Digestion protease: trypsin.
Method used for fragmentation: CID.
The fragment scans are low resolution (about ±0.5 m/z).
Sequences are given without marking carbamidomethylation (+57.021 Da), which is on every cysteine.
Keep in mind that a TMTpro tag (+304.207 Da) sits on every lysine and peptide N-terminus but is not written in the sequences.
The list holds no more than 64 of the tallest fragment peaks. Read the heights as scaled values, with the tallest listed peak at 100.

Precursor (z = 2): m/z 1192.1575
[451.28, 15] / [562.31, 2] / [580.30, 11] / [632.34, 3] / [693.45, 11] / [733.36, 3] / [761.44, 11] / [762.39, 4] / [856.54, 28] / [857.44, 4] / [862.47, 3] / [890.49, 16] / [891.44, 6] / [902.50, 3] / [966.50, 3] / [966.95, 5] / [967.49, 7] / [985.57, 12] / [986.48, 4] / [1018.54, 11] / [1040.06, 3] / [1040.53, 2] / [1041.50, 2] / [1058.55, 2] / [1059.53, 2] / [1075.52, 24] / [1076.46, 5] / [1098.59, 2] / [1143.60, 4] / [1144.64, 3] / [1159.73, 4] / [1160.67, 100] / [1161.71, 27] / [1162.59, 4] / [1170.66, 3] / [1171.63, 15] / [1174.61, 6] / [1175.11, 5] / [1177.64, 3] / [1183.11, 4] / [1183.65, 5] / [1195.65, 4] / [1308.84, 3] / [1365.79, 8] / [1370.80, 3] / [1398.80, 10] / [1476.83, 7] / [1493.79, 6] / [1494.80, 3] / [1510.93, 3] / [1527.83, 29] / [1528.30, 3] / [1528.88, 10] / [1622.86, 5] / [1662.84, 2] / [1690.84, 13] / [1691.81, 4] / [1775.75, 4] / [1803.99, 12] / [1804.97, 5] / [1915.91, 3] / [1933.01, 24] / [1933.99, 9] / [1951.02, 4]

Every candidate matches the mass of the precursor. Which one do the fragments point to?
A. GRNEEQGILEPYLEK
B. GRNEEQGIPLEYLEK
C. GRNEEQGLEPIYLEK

Result: B, GRNEEQGIPLEYLEK. For the b and y ions, the match counts are 20 for A, 23 for B and 20 for C.

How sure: almost certain, 99%
Identified fragments:
y1: 451.28
y2: 580.30
y3: 693.45
y4: 856.54
y5: 985.57
y6: 1098.59
y7: 1195.65
y8: 1308.84
y9: 1365.79
y10: 1493.79
y11: 1622.86
b3: 632.34
b4: 761.44
b5: 890.49
b6: 1018.54
b7: 1075.52
b10: 1398.80
b11: 1527.83
b12: 1690.84
b13: 1803.99
b13++: 902.50
b14: 1933.01
y2-H2O: 562.31
y7-H2O: 1177.64
y10-NH3: 1476.83
b7-NH3: 1058.55
b8-H2O: 1170.66
b8-NH3: 1171.63
b11-NH3: 1510.93
b14-NH3: 1915.91
a4: 733.36
a5: 862.47
a8: 1160.67
a10: 1370.80
a12: 1662.84
parent-H2O++: 1183.11
b4 M+1: 762.39
y4 M+1: 857.44
b5 M+1: 891.44
y5 M+1: 986.48
b7 M+1: 1076.46
y10 M+1: 1494.80
b12 M+1: 1691.81
b13 M+1: 1804.97
b14 M+1: 1933.99